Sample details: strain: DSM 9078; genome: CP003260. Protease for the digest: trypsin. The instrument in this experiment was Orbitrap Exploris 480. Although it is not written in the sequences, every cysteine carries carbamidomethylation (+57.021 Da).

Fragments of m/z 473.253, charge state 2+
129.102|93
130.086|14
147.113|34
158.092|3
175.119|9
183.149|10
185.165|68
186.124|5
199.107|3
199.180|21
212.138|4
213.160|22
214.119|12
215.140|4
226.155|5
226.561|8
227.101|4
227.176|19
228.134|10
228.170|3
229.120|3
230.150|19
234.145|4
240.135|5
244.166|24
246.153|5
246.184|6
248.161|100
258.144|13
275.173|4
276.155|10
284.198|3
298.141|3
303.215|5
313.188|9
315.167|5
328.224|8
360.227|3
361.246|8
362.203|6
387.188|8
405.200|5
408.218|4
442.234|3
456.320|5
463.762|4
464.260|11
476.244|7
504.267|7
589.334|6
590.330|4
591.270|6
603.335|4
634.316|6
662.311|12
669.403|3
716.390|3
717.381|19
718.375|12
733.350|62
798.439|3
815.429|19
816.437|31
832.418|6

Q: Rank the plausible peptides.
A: LVAADNSGAK
Estimated confidence: very high
Other candidates: none

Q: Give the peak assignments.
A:
y1 147.11
y3 275.17
y4 362.20
y5 476.24
y6 591.27
y7 662.31
y8 733.35
y9 832.42
b2 213.16
b3 284.20
y1-H2O 129.10
y1-NH3 130.09
y3-NH3 258.14
a2 185.17